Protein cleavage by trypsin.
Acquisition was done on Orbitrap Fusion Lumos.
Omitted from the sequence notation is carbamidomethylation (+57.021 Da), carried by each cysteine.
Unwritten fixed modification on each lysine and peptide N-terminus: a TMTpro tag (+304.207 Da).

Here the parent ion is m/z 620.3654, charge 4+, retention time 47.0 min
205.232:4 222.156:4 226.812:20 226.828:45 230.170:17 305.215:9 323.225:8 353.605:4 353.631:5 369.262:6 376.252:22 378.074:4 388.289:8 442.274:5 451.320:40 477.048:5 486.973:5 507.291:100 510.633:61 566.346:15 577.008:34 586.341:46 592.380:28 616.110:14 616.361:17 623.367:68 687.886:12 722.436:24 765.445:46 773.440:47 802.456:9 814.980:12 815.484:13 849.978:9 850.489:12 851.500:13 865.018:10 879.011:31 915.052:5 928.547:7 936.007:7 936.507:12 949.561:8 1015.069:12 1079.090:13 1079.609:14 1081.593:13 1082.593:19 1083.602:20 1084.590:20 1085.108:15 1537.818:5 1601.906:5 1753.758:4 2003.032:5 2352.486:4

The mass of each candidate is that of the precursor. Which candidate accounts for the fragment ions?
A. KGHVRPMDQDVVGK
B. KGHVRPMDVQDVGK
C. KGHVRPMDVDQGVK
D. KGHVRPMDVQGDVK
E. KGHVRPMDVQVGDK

Pick E, KGHVRPMDVQVGDK.

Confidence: firm, 99%
Peaks accounted for: cleaved tag at 305.215, b1^2 at 369.262, y1 at 451.320, b8^3 at 510.633, y2 at 566.346, b10^3 at 586.341, prec-NH3^4 at 616.110, prec-NH3^4+i at 616.361, y3 at 623.367, y4 at 722.436, b8^2 at 765.445, b9^2 at 814.980, b9^2+i at 815.484, y5 at 850.489, y5+i at 851.500, b10^2 at 879.011, b11^2 at 928.547, y6 at 949.561